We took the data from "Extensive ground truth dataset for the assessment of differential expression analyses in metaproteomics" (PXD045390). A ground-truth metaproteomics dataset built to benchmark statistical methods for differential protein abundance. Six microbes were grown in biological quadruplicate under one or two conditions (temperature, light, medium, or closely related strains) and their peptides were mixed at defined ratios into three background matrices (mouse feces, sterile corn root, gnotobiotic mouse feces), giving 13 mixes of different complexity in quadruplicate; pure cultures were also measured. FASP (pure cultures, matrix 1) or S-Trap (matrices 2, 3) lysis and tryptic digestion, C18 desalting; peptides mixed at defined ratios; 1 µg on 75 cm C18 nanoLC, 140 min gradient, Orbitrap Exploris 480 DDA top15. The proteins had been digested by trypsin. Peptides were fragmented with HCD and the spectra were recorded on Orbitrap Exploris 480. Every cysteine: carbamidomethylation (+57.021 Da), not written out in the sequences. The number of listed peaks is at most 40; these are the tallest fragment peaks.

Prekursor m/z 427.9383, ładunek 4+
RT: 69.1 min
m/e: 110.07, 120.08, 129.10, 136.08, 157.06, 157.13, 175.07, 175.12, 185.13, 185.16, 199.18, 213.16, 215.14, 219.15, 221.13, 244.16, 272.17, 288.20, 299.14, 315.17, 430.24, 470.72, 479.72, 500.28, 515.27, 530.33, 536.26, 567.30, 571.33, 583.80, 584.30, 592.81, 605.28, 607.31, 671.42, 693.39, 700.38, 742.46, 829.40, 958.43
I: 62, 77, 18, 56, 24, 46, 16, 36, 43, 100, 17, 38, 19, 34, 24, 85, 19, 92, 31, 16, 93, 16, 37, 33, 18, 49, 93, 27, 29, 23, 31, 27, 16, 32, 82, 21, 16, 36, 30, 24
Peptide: SDWHGWMGHDPDIR 90%
Modified residues: none; Formula: C75H101N23O22S; Monoisotopic mass: 1707.7212 Da; Matched intensity: 16%; Bond coverage: 4 of 13; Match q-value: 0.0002; Observed mass: 1707.724 Da
Peak annotations: {"y2": 288.20, "Imm-H": 110.07, "y1": 175.12, "y4": 500.28, "y8²⁺": 470.72, "a2": 175.07}
Looks chimeric with: VLLEDFHPASR (3+), giving b2 213.16, y4 430.24, y5 567.30, y7 829.40, y8 958.43